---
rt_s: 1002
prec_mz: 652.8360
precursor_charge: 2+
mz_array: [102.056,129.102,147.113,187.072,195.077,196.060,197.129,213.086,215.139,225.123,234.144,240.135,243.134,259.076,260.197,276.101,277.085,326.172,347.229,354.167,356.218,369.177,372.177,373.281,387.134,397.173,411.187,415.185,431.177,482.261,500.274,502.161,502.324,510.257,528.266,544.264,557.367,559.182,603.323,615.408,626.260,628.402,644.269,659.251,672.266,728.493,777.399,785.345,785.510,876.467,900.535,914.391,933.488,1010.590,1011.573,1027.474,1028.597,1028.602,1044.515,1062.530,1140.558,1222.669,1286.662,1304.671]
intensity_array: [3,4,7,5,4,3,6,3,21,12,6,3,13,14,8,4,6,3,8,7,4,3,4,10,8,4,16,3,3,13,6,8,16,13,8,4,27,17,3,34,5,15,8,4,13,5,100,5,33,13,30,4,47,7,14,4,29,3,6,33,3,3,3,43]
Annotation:
777.399  y7+
933.488  y9+
1062.530  y10+
557.367  y5+
215.139  a2+
411.187  b4-H2O+
628.402  y6+
243.134  b2+
876.467  y8+
510.257  b5-H2O+
225.123  b2-H2O+
347.229  y3+
528.266  b5+
147.113  y1+
354.167  b3-H2O+
1044.515  y10-H2O+
500.274  a5+
234.144  y2+
187.072  int EG
372.177  b3+
659.251  b6-H2O+
129.102  y1-H2O+
102.056  a1+
431.177  int C[Methylthio]API
Best candidate: ELEGVC[Methylthio]APILSK
Conf.: 99%
Modified residues: methylthio (MMTS) blocking on C6; Chemical formula: C56H97N13O18S2; Monoisotopic mass: 1303.6516 Da; Mass error: +4.5 ppm; Bonds covered: 9 of 11; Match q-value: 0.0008; Source protein: Heat shock 70 kDa protein 4 (P11145); Position in protein: 601-612; Stretches of unproven order: E1-L2, P8-I9

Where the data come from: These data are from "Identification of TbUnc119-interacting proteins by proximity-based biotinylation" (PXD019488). Source species: Trypanosoma brucei. Streptavidin bead pull-down of biotinylated proteins; TCEP reduction, MMTS alkylation, overnight on-bead trypsin digestion, desalting; Eksigent nanoLC trap-elute chip LC on TripleTOF 5600 in information-dependent acquisition. Sample conditions: strain: procyclic form; material: cells; genotype: N-terminal BioID2 fusion of TbUnc119 (3HA-BioID2-TbUnc119), cumate-inducible; treatment: proximity biotinylation bait: TbUnc119; extract: streptavidin affinity-purified biotinylated proteins, on-bead trypsin digest. The digestion used trypsin. MS/MS acquired on TripleTOF 5600.